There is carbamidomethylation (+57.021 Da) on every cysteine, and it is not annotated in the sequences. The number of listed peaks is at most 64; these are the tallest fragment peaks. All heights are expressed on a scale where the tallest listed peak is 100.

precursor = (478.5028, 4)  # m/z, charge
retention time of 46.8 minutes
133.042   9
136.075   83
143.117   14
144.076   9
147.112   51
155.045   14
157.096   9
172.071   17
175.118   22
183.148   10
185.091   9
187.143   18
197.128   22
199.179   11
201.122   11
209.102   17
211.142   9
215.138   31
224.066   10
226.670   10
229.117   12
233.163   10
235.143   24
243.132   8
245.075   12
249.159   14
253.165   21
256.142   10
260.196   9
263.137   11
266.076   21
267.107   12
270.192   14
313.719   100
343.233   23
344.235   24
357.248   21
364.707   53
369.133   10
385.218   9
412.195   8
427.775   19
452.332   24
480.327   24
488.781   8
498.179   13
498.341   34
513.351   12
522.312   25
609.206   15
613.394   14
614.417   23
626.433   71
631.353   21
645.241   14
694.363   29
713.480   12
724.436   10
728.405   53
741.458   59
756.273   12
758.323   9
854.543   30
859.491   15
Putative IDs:
1. NGQCAHEFILDLRPLK (99%)
PTMs: only the fixed ones; Precursor error: -0.6 ppm; Order not fixed by the main ion series: N1-G2, Q3-I9
Peak assignments:
133.042: immonium C(cam)
144.076: a2
147.112: y1
155.045: b2-NH3
172.071: b2
260.196: y2
313.719: y5++
357.248: y3
369.133: int CAH
385.218: int DLR
427.775: y7++
480.327: int LRPL
513.351: y4
626.433: y5
724.436: y6-NH3
741.458: y6
854.543: y7

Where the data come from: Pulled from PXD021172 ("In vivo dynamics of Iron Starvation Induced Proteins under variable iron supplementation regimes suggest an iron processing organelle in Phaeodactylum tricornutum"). The sample was obtained from Phaeodactylum tricornutum. Sample details: material: cells. Protein cleavage by trypsin. Acquisition instrument: Q Exactive Plus.